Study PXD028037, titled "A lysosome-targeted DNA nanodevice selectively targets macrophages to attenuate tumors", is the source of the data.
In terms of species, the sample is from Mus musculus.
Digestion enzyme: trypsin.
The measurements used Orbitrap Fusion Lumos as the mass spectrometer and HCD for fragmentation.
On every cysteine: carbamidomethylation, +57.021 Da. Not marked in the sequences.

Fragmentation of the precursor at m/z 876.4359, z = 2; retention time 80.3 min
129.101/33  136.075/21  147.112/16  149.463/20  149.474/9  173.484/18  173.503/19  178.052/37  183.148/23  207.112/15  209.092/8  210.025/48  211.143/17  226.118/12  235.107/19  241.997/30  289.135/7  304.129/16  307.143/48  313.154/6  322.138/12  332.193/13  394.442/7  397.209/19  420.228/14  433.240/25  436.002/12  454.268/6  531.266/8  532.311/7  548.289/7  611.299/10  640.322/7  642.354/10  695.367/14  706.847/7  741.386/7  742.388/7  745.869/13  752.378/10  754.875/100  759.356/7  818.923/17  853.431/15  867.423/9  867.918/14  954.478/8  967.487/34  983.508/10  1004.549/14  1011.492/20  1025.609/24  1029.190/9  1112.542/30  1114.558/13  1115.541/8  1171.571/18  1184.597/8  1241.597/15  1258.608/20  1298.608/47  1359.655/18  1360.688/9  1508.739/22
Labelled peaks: 147.112 y1 +K; 307.143 y2 +C; 420.228 y3 +I; 548.289 y4 +Q; 695.367 y5 +F; 752.378 y6 +G; 853.431 y7 +T; 954.478 y8 +T; 1011.492 y9 +G; 1112.542 y10 +T; 1241.597 y11 +E; 1298.608 y12 +G; 1508.739 y14 +PL; 754.875 y14++; 818.923 y15++ +K; 454.268 b4; 640.322 b6 +GE; 741.386 b7 +T; 129.101 y1-H2O; 289.135 y2-H2O; 531.266 y4-NH3; 745.869 y14-H2O++; 226.118 b2-H2O; 867.423 precursor-H2O++; 867.918 precursor-NH3++; 183.148 internal-PL-CO; 211.143 internal-PL; 397.209 internal-PLGE
Match: DKPLGETGTTGFQICK 0.99
Modified residues: only the fixed ones
Chemical formula: C75H122N20O26S
Error: +0.7 ppm
Intensity explained: 50%
Backbone bonds with an ion: 14 of 15
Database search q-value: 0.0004